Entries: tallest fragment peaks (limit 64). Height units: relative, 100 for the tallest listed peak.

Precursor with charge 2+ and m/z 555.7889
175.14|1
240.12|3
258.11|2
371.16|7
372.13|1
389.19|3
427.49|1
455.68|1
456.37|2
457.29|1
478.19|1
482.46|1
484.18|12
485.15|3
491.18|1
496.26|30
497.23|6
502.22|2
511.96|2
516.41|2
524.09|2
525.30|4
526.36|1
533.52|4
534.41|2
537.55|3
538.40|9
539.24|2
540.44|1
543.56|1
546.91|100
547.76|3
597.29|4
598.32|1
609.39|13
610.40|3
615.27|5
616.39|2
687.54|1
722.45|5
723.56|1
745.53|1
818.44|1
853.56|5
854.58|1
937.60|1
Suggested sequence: EQMLLPSHR [firm, 99%]
Calculated monoisotopic mass: 1109.5652 Da
Intensity explained: 79%
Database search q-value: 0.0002
Protein: ATP-dependent RNA helicase (Tb10.6k15.3650, Q38AQ5)
Position in protein: 293-301
Species: Trypanosoma brucei
Order not fixed by the main ion series: E1-Q2, P6-H8
Ion assignments: [(175.14, "y1"), (240.12, "b2-H2O"), (258.11, "b2"), (371.16, "b3-H2O"), (389.19, "b3"), (484.18, "b4-H2O"), (496.26, "y4"), (497.23, "y4 iso1"), (502.22, "b4"), (546.91, "prec-H2O++"), (597.29, "b5-H2O"), (609.39, "y5"), (610.40, "y5 iso1"), (615.27, "b5"), (616.39, "b5 iso1"), (722.45, "y6"), (723.56, "y6 iso1"), (853.56, "y7"), (854.58, "y7 iso1")]

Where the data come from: Origin (species): Trypanosoma brucei brucei TREU927. Conditions of this sample: strain: TREU927; material: affinity-purified mitoribosomal small subunit assembly intermediate. Digested with trypsin. Instrument of acquisition: LTQ Orbitrap Elite. MS2 resolution: low (0.5 m/z tolerance).